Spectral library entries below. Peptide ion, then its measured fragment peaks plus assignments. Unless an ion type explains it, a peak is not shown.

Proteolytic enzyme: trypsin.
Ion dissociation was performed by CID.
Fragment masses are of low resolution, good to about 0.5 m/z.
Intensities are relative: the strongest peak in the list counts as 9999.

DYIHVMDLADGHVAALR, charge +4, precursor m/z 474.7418
251.01 1295 [a2]; 278.98 668 [b2]; 419.69 1691 [y8²⁺]; 455.25 2455 [y9²⁺]
511.84 543 [y10²⁺]; 540.15 9999 [y15³⁺]; 569.29 1194 [y11²⁺]
Match confidence: 99%